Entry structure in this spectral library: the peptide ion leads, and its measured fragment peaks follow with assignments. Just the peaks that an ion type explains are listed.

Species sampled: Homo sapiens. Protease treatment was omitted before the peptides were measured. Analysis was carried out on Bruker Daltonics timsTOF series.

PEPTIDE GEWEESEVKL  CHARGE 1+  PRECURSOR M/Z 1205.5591
946.38;100 (b8)
847.31;57 (b7)
928.36;53 (b8-H2O)
829.30;40 (b7-H2O)
575.33;29 (y5)
631.23;26 (b5)
1074.47;25 (b9)
1019.50;23 (y8)
1187.55;16 (parent-H2O)
700.24;12 (b6-H2O)
718.26;11 (b6)
574.22;10 (int EWEE)
488.30;10 (y4)
502.19;9 (b4)
316.12;8 (int EW)
918.38;7 (a8)
Estimated probability: 99%

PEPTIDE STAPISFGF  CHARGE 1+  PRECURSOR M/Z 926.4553
667.34;100 (y6)
738.38;16 (y7)
298.17;14 (int PIS)
686.35;12 (b7-H2O)
557.28;11 (b6)
539.28;8 (b6-H2O)
649.33;7 (y6-H2O)
761.39;6 (b8)
439.20;6 (y4-H2O)
457.20;5 (y4)
357.17;5 (b4)
704.34;5 (b7)
502.26;5 (int PISFG)
339.17;5 (b4-H2O)
470.26;4 (b5)
743.36;4 (b8-H2O)
529.29;4 (a6)
280.16;3 (int PIS-H2O)
Estimated probability: 99%

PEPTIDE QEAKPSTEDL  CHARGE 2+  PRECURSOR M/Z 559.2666
860.43;100 (y8)
969.41;66 (b9-NH3)
986.44;58 (b9)
661.30;49 (y6)
530.20;48 (int PSTED)
789.39;38 (y7)
871.41;32 (b8)
843.41;29 (y8-NH3)
Estimated probability: 99%

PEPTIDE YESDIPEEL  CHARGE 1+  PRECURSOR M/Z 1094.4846
487.23;100 (y4)
495.17;18 (b4)
608.25;16 (b5)
580.26;11 (a5)
469.22;8 (y4-H2O)
356.14;7 (int PEE)
963.40;7 (b8)
1077.43;4 (parent-NH3)
600.31;4 (y5)
316.14;3 (int SDI)
293.11;3 (b2)
590.24;2 (b5-H2O)
Estimated probability: 99%